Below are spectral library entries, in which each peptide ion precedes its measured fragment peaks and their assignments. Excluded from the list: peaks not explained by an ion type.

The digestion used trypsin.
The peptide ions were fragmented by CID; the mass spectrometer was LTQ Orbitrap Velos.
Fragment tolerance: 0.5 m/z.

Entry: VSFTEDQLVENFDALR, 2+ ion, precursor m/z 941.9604
359.22 8 y3
474.22 13 y4
546.26 4 b5-H2O
621.29 15 y5
622.37 5 y5 iso1
679.32 5 b6
735.37 41 y6
736.38 13 y6 iso1
775.43 5 y13²⁺
789.27 8 b7-H2O
807.32 9 b7
846.36 8 y7-H2O
849.05 14 y14²⁺
864.43 100 y7
865.42 33 y7 iso1
902.34 23 b8-H2O
920.44 24 b8
921.38 10 b8 iso1
963.48 67 y8
964.48 28 y8 iso1
1001.36 14 b9-H2O
1019.43 20 b9
1020.49 9 b9 iso1
1076.53 29 y9
1077.58 15 y9 iso1
1130.62 4 b10-H2O
1148.57 10 b10
1149.54 6 b10 iso1
1187.59 4 y10-NH3
1204.58 16 y10
1205.62 9 y10 iso1
1262.52 5 b11
1263.60 4 b11 iso1
1319.62 18 y11
1320.62 11 y11 iso1
1409.65 9 b12
1410.68 6 b12 iso1
1448.71 7 y12
1449.68 5 y12 iso1
1524.57 5 b13
1549.73 5 y13
1691.71 4 b15-NH3
1708.71 8 b15
1709.71 9 b15 iso1
Chance of being right: 99%